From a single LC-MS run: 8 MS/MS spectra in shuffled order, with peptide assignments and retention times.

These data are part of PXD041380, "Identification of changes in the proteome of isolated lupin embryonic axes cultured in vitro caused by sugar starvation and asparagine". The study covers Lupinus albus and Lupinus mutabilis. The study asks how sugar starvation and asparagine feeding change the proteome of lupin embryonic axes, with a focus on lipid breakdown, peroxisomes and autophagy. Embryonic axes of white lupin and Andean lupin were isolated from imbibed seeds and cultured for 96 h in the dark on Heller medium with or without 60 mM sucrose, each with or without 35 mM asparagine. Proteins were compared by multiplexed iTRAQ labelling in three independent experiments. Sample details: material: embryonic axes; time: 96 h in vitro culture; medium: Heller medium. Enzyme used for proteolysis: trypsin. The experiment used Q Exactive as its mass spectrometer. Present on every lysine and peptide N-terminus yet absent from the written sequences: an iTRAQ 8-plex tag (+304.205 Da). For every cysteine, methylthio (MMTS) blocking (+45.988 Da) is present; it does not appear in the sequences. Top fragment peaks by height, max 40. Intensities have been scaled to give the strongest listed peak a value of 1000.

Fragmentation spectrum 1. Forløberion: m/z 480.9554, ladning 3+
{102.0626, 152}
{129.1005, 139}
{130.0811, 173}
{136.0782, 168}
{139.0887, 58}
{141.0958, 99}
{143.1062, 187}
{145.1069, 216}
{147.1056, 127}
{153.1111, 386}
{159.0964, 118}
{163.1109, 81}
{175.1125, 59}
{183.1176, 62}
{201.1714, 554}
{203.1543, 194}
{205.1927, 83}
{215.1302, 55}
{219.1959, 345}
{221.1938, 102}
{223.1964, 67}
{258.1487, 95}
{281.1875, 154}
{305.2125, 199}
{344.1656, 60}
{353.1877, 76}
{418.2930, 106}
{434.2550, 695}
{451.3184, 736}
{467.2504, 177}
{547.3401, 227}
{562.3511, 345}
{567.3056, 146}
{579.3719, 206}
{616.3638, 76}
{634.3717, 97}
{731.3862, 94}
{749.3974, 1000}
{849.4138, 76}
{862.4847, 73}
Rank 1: ELSDLQK [high]
Peaks accounted for:
* 451.3184 = y1+
* 579.3719 = y2+
* 434.2550 = b1+
* 547.3401 = b2+
* 634.3717 = b3+
* 749.3974 = b4+
* 862.4847 = b5+
* 562.3511 = y2-NH3+
* 616.3638 = b3-H2O+
* 731.3862 = b4-H2O+
* 305.2125 = intact tag
tR = 48.3 min

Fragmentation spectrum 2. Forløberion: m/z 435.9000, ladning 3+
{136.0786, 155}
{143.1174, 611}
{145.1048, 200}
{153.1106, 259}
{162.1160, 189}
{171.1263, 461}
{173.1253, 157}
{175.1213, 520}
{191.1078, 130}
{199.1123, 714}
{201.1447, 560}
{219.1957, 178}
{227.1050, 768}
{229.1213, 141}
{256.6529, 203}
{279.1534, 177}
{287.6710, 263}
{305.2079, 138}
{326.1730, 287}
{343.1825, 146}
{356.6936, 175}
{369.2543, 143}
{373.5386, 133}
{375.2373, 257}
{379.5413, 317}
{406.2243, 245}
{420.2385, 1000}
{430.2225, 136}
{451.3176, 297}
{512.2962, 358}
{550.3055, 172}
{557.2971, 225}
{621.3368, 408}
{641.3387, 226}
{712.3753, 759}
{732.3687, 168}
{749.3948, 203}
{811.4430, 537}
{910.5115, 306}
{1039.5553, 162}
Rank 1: DHQADFLR [high]
Peaks accounted for:
* 175.1213 = y1+
* 550.3055 = y4+
* 621.3368 = y5+
* 749.3948 = y6+
* 420.2385 = b1+
* 557.2971 = b2+
* 279.1534 = b2++
* 343.1825 = b3++
* 732.3687 = y6-NH3+
* 430.2225 = prec-NH3+++
tR = 30.0 min

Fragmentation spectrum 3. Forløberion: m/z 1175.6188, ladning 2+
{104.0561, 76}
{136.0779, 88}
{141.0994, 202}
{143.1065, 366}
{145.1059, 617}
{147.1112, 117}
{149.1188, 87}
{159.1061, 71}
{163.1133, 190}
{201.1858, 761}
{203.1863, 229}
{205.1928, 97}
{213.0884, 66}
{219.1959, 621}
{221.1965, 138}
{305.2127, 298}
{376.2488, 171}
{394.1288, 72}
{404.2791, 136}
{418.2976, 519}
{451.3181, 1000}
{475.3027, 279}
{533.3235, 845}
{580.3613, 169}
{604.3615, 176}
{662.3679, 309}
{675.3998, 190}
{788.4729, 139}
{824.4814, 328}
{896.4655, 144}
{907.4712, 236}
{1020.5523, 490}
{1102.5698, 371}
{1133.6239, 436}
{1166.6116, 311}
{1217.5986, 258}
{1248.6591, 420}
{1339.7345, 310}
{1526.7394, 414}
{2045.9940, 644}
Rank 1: LDESTGLIDYDMLEK [high]
Peaks accounted for:
* 451.3181 = y1+
* 580.3613 = y2+
* 824.4814 = y4+
* 1102.5698 = y6+
* 1217.5986 = y7+
* 418.2976 = b1+
* 533.3235 = b2+
* 662.3679 = b3+
* 907.4712 = b6+
* 1020.5523 = b7+
* 1133.6239 = b8+
* 1248.6591 = b9+
* 1526.7394 = b11+
* 1166.6116 = prec-H2O++
* 136.0779 = imm Y
* 305.2127 = intact tag
tR = 120.0 min

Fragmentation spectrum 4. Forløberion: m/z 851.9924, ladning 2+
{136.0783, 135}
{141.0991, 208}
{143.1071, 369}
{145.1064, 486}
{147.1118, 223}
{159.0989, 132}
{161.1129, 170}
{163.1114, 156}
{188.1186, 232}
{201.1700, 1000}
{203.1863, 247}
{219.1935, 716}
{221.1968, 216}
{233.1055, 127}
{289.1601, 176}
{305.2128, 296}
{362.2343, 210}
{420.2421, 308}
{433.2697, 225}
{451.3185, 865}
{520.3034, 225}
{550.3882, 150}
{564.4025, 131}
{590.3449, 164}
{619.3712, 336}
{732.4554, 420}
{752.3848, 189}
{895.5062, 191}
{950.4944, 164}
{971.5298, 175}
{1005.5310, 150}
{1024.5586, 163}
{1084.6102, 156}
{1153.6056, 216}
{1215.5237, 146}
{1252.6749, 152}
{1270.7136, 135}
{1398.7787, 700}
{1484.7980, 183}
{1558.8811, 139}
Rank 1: GASVIYEEVK [high]
Peaks accounted for:
* 451.3185 = y1+
* 550.3882 = y2+
* 971.5298 = y5+
* 1084.6102 = y6+
* 1270.7136 = y8+
* 362.2343 = b1+
* 433.2697 = b2+
* 520.3034 = b3+
* 619.3712 = b4+
* 732.4554 = b5+
* 895.5062 = b6+
* 1024.5586 = b7+
* 1153.6056 = b8+
* 1252.6749 = b9+
* 136.0783 = imm Y
* 305.2128 = intact tag
tR = 71.8 min

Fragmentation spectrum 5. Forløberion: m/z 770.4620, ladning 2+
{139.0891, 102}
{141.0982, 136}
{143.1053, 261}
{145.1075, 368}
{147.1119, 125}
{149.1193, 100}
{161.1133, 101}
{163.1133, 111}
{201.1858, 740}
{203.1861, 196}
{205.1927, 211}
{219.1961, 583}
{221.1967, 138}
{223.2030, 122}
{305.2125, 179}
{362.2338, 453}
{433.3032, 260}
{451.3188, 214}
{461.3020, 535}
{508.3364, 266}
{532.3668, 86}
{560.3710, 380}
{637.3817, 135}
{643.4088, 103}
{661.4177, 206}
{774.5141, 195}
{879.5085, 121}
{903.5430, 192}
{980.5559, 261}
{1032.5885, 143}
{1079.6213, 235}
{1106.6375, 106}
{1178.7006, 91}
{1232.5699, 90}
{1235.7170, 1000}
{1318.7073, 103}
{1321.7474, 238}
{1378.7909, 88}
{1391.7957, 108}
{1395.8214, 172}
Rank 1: GVVTLEEGK [high]
Peaks accounted for:
* 451.3188 = y1+
* 508.3364 = y2+
* 637.3817 = y3+
* 879.5085 = y5+
* 980.5559 = y6+
* 1079.6213 = y7+
* 1178.7006 = y8+
* 362.2338 = b1+
* 461.3020 = b2+
* 560.3710 = b3+
* 661.4177 = b4+
* 903.5430 = b6+
* 1032.5885 = b7+
* 643.4088 = b4-H2O+
* 433.3032 = a2+
* 305.2125 = intact tag
tR = 48.8 min

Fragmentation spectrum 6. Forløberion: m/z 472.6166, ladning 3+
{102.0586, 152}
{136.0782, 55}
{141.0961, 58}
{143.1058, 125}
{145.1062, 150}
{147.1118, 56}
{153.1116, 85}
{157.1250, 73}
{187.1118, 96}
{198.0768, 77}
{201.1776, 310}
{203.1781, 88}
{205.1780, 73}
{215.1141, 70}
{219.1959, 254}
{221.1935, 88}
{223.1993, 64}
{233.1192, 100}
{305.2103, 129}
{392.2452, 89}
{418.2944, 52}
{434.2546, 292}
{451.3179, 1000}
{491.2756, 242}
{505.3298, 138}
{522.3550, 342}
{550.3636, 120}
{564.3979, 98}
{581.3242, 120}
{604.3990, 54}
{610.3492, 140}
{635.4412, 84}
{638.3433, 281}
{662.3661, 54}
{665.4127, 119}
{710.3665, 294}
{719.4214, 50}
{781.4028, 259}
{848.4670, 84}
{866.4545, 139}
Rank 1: EFEALAK [high]
Peaks accounted for:
* 451.3179 = y1+
* 522.3550 = y2+
* 635.4412 = y3+
* 434.2546 = b1+
* 581.3242 = b2+
* 710.3665 = b3+
* 781.4028 = b4+
* 505.3298 = y2-NH3+
* 305.2103 = intact tag
tR = 63.5 min

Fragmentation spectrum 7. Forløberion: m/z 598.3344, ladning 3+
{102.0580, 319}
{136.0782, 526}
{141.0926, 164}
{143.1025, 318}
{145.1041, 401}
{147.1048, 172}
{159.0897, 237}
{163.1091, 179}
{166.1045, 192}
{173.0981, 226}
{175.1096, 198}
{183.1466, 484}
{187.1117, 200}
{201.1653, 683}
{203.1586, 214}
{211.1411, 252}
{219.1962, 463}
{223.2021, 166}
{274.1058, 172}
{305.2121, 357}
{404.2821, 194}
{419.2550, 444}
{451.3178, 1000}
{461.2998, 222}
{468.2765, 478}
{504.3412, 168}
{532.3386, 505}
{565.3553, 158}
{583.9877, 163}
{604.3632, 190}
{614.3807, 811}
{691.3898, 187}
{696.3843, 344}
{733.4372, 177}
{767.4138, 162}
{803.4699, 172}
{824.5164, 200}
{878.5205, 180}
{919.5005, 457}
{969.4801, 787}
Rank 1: YEVTGDPLYK [high]
Peaks accounted for:
* 451.3178 = y1+
* 614.3807 = y2+
* 824.5164 = y4+
* 468.2765 = b1+
* 696.3843 = b3+
* 969.4801 = b6+
* 305.2121 = intact tag
tR = 71.4 min

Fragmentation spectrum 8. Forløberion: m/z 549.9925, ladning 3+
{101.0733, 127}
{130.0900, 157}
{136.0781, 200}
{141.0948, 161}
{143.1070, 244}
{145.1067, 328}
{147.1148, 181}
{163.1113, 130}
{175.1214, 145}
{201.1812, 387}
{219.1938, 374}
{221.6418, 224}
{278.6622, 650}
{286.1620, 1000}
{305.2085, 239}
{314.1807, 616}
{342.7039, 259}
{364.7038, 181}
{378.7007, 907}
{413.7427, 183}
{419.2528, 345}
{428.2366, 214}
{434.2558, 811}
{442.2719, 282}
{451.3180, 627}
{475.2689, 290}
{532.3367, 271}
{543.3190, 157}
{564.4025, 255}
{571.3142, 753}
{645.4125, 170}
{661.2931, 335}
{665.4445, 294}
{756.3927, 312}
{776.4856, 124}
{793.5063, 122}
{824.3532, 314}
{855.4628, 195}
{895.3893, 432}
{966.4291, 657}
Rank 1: HNAEVQTLK [high]
Peaks accounted for:
* 451.3180 = y1+
* 564.4025 = y2+
* 665.4445 = y3+
* 793.5063 = y4+
* 442.2719 = b1+
* 221.6418 = b1++
* 278.6622 = b2++
* 314.1807 = b3++
* 756.3927 = b4+
* 378.7007 = b4++
* 855.4628 = b5+
* 428.2366 = b5++
* 776.4856 = y4-NH3+
tR = 26.3 min